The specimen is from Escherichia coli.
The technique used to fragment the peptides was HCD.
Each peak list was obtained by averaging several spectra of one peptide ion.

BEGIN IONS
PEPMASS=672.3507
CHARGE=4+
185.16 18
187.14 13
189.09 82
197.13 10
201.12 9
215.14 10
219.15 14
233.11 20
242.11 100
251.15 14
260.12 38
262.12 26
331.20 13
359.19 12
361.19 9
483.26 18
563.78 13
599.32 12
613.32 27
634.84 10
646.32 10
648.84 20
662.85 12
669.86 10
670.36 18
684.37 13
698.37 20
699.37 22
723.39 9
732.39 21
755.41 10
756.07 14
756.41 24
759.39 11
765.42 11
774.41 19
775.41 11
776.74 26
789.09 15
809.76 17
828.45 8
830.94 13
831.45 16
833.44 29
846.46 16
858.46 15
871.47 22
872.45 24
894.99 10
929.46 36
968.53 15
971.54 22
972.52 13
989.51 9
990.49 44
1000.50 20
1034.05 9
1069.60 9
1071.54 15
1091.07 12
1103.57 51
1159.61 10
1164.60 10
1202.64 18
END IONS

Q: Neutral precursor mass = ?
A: Using (m/z − 1.00728) × 4, the mass is 2685.374 Da.

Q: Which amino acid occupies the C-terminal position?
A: D (aspartate).

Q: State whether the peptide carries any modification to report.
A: No modifications to list.

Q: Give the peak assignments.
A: 189.09 [b2] | 201.12 [int. LS] | 233.11 [y2] | 242.11 [b3-H2O] | 251.15 [int. HL] | 260.12 [b3] | 262.12 [int. FN] | 331.20 [a4] | 359.19 [b4] | 361.19 [int. VFN] | 483.26 [y4] | 646.32 [y5] | 670.36 [y11²⁺] | 756.41 [y6-H2O] | 774.41 [y6] | 775.41 [y6 iso1] | 776.74 [y19³⁺] | 809.76 [y20³⁺] | 830.94 [y14²⁺] | 831.45 [y14²⁺ iso1] | 833.44 [y21³⁺] | 894.99 [y15²⁺] | 968.53 [y16²⁺] | 990.49 [y8] | 1034.05 [y17²⁺] | 1091.07 [y18²⁺] | 1103.57 [y9] | 1164.60 [y19²⁺] | 1202.64 [y10]

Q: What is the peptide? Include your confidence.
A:
#1 STAVFNMFKHLAHVLSEKYHLVD (99%)